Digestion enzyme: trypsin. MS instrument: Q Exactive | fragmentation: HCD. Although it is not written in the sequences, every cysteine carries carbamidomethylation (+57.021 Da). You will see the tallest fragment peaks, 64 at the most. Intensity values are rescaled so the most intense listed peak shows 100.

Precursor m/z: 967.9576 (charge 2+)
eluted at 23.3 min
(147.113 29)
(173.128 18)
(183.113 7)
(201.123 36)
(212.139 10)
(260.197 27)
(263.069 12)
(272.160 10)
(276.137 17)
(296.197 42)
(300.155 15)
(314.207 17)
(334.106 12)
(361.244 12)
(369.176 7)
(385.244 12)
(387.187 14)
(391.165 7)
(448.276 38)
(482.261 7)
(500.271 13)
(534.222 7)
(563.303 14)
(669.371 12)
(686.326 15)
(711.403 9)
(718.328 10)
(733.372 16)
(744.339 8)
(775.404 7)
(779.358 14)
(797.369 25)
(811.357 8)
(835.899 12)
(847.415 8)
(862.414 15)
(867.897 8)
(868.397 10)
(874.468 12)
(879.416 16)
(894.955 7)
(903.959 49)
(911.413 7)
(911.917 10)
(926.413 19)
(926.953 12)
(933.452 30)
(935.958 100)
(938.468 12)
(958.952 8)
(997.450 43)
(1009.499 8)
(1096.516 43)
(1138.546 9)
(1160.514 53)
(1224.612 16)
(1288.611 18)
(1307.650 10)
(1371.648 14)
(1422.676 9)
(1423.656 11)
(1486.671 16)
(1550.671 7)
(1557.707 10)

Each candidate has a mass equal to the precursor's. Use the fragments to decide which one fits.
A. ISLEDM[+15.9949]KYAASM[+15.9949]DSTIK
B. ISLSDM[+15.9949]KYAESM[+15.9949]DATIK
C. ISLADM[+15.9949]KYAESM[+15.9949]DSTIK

C. Match counts for b and y ions: 13 for A, 8 for B and 23 for C.

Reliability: secure
Identified fragments: 147.113 = y1 | 173.128 = a2 | 183.113 = b2-H2O | 201.123 = b2 | 260.197 = y2 | 263.069 = internal-DM[+15.9949] | 272.160 = internal-SLA | 276.137 = internal-M[+15.9949]K | 296.197 = b3-H2O | 300.155 = internal-LAD | 314.207 = b3 | 334.106 = internal-ADM[+15.9949] | 361.244 = y3 | 385.244 = b4 | 387.187 = internal-SLAD | 391.165 = internal-DM[+15.9949]K | 448.276 = y4 | 482.261 = b5-H2O | 500.271 = b5 | 563.303 = y5 | 686.326 = y12-CH4SO 2+ | 711.403 = b7-CH4SO | 718.328 = y12 2+ | 733.372 = y7-CH4SO | 775.404 = b7 | 779.358 = y7-H2O | 797.369 = y7 | 811.357 = y14 2+ | 835.899 = y15-CH4SO 2+ | 862.414 = y8-CH4SO | 867.897 = y15 2+ | 868.397 = y15 2+ M+1 | 874.468 = b8-CH4SO | 879.416 = y16-CH4SO 2+ | 911.413 = y16 2+ | 911.917 = y16 2+ M+1 | 926.413 = y8 | 933.452 = y9-CH4SO | 935.958 = prec-CH4SO 2+ | 938.468 = b8 | 958.952 = prec-H2O 2+ | 997.450 = y9 | 1009.499 = b9 | 1096.516 = y10-CH4SO | 1138.546 = b10 | 1160.514 = y10 | 1224.612 = y11-CH4SO | 1288.611 = y11 | 1371.648 = y12-CH4SO | 1486.671 = y13-CH4SO | 1550.671 = y13 | 1557.707 = y14-CH4SO